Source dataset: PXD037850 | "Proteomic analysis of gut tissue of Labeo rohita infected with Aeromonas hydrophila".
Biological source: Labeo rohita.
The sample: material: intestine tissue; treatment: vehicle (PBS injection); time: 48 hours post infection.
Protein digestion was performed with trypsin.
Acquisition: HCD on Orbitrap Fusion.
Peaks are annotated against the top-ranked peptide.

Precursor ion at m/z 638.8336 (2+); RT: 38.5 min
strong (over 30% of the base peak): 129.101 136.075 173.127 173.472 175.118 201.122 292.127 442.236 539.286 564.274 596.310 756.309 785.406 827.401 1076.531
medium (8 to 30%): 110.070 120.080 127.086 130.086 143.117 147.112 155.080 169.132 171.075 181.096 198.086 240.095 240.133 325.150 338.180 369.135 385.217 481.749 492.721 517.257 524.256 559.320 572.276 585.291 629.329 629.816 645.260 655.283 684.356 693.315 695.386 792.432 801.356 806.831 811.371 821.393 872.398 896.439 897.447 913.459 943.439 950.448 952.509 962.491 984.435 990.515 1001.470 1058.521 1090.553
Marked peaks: y1 147.112, y3 385.217, y5 585.291, y6 684.356, y7 785.406, y8 913.459, y9 1076.531, b2 201.122, y1-H2O 129.101, y1-NH3 130.086, y8-NH3 896.439, y9-H2O 1058.521, a2 173.127, p-H2O 2+ 629.816, imm H 110.070, imm Y 136.075, y8-NH3 13C 897.447
ID: SLYQTVAEHTK (99%)
Elemental formula: C56H89N15O19
Error: +5.3 ppm
Cleavages seen: 7 of 10
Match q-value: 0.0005
From protein: Annexin (H4Q32_018301, A0ABQ8LD50)
Location: 312-322
Taxon: Labeo rohita
Residues whose order the peaks leave open: S1-L2, A7-E8, H9-T10